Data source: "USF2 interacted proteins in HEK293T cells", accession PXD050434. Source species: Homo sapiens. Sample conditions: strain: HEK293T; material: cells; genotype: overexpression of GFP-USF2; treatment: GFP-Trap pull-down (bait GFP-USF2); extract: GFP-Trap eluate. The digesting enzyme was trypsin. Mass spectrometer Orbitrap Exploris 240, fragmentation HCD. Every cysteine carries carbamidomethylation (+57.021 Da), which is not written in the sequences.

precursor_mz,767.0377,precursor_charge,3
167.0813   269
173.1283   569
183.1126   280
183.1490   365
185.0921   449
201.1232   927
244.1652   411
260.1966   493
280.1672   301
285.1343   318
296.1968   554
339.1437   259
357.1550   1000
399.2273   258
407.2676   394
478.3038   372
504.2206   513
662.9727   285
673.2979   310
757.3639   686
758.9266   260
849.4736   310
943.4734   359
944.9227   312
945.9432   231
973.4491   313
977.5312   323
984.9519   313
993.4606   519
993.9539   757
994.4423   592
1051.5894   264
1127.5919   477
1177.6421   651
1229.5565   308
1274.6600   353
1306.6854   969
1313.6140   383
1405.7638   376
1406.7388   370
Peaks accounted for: 357.1550 (y3+), 201.1232 (b2+), 993.9539 (y18++ isotope), 757.3639 (y7+), 173.1283 (a2+), 296.1968 (b3-H2O+), 993.4606 (y18++), 504.2206 (y4+), 1313.6140 (y12+), 973.4491 (y9+), 984.9519 (y18-NH3++), 944.9227 (y17++), 673.2979 (PSLTCN internal), 183.1126 (b2-H2O+), 339.1437 (y3-H2O+), 399.2273 (PSLT internal)
Peptide: LSIPSLTCNPDKTDGPVFHSN
Posterior probability: 0.90
Elemental formula: C99H155N27O34S
Theoretical neutral mass: 2298.0950 Da
Error: -1.6 ppm
Intensity explained: 46%
From protein: Angiomotin (AMOT, Q4VCS5)
Location: 1040-1060
Specificity: one end was not made by the enzyme